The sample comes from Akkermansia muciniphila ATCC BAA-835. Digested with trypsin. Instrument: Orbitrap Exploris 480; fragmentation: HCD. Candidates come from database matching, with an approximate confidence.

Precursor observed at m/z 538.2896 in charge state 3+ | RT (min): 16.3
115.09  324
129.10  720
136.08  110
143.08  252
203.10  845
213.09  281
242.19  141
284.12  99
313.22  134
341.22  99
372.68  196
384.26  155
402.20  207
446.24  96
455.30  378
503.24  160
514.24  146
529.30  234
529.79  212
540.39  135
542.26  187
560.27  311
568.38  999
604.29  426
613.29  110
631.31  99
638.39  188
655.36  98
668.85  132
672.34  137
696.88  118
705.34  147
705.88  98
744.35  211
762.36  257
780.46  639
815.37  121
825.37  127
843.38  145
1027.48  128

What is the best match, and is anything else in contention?
AALKALPDAGTGKDTPS (0.99)

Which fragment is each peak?
115.09: a2 | 143.08: b2 | 203.10: y2 | 213.09: internal PD | 242.19: internal LK | 284.12: internal PDA | 313.22: internal ALK | 372.68: y8-H2O²⁺ | 384.26: b4 | 402.20: internal TGKD | 455.30: b5 | 514.24: y11-H2O²⁺ | 540.39: a6 | 568.38: b6 | 604.29: y6 | 655.36: b14²⁺ | 696.88: b15-H2O²⁺ | 705.34: y7 | 705.88: b15²⁺ | 744.35: y8-H2O | 762.36: y8 | 780.46: b8 | 1027.48: y11-H2O